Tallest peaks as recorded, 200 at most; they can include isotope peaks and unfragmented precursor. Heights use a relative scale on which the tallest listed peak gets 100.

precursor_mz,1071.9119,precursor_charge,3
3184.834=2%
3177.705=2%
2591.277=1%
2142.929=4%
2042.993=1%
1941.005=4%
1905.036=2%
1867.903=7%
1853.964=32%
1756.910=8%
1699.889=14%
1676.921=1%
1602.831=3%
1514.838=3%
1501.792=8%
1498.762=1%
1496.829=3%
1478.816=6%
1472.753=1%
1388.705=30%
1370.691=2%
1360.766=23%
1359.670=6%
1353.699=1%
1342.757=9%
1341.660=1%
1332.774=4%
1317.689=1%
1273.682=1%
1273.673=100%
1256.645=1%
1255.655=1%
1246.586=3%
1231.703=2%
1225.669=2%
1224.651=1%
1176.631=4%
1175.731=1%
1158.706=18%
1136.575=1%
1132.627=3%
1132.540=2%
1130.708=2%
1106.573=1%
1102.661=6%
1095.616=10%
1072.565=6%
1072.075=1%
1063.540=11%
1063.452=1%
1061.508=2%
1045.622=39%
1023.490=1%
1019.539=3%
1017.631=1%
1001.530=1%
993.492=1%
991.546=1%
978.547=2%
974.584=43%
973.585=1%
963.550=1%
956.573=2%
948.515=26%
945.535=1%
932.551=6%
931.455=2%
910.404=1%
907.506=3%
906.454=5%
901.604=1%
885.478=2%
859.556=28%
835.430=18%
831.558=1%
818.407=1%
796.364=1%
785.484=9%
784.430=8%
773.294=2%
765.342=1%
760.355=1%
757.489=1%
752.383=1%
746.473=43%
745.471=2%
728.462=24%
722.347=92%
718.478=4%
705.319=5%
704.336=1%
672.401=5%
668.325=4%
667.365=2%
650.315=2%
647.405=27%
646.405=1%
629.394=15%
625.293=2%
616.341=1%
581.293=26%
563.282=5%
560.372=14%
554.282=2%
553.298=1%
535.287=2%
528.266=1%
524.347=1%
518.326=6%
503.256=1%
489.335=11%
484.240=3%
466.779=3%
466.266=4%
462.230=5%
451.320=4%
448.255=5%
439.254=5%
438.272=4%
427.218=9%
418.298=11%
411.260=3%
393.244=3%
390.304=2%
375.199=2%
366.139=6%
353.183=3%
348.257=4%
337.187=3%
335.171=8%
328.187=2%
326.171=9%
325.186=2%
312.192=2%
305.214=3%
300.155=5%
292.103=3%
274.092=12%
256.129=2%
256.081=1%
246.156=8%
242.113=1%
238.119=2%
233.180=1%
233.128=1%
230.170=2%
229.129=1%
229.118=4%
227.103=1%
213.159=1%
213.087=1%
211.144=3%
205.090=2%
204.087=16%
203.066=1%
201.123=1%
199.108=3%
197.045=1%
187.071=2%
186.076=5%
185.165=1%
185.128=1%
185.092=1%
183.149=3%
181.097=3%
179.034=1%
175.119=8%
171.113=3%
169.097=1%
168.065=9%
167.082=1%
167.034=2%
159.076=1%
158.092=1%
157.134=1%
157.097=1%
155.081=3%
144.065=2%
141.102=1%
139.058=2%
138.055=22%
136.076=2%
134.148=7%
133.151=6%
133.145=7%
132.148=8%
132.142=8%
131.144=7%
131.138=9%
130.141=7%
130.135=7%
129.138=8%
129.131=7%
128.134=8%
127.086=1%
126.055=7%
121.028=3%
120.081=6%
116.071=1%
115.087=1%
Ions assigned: y1 = 175.12; y2 = 246.16; y3 = 375.20; y4 = 462.23; y5 = 625.29; y6 = 722.35; y7 = 835.43; y8 = 948.52; y9 = 1063.54; y10 = 1176.63; y11 = 1273.67; y12 = 1388.71; y13 = 1501.79; y14 = 1602.83; y15 = 1699.89; y16 = 1756.91; y17 = 1853.96; y18 = 1941.01; b1 = 418.30; b2 = 489.34; b3 = 560.37; b4 = 647.41; b5 = 746.47; b6 = 859.56; b7 = 974.58; b8 = 1045.62; b9 = 1158.71; b11 = 1360.77; b13 = 1514.84; y1-NH3 = 158.09; y2-NH3 = 229.13; y6-H2O = 704.34; y6-NH3 = 705.32; y7-NH3 = 818.41; y11-NH3 = 1256.65; y12-H2O = 1370.69; b4-H2O = 629.39; b5-H2O = 728.46; b7-H2O = 956.57; b11-H2O = 1342.76; b13-H2O = 1496.83; a1 = 390.30; a5 = 718.48; a6 = 831.56; a8 = 1017.63; a9 = 1130.71; a11 = 1332.77; PG-CO internal = 127.09; PG internal = 155.08; SP-CO internal = 157.10; AL-CO internal = 157.13; AS internal = 159.08; SP-H2O internal = 167.08; PT-CO internal = 171.11; PT-H2O internal = 181.10; PL-CO internal = 183.15; SP internal = 185.09; AL internal = 185.13; VL-CO internal = 185.17; DA internal = 187.07; PT internal = 199.11; LD-CO internal = 201.12; DS internal = 203.07; PL internal = 211.14; DP internal = 213.09; VL internal = 213.16; LD internal = 229.12; GPT-H2O internal = 238.12; SPG internal = 242.11; GPT internal = 256.13; LDA internal = 300.16; PTL internal = 312.19; LDP internal = 326.17; VLD internal = 328.19; PGPT internal = 353.18; PTLD internal = 427.22; LDPL internal = 439.25; PGPTL internal = 466.27; PGPTLD internal = 581.29; imm. Y = 136.08; cleaved tag = 305.21; reporter = 128.13; reporter = 129.13; reporter = 129.14; reporter = 130.14; reporter = 130.14; reporter = 131.14; reporter = 131.14; reporter = 132.14; reporter = 132.15; reporter = 133.15; reporter = 133.15; reporter = 134.15
Peptide matches:
1) [TMTpro]-LAASVLDALDSPGPTLDPLDLLPYSEAR, probability 0.99
Elemental formula: C138[13C]7H234N32[15N]2O47
Theoretical neutral mass: 3212.7141 Da
Precursor mass error: -0.1 ppm
Bond coverage: 27 of 27
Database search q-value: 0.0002
Source protein: Zinc finger CCCH-type containing 7B (Zc3h7b, A0ABK0L6W0)
Residues: 342-369
Taxon: Rattus norvegicus
Order taken from the database: none

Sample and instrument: The sample was prepared from Rattus norvegicus. Sample details: material: hippocampus; time: aged (70 weeks old at start); tmt mix: ethanol gavage and water gavage rats; fraction: 17. Protease used: trypsin. Mass spectrometer: Q Exactive HF.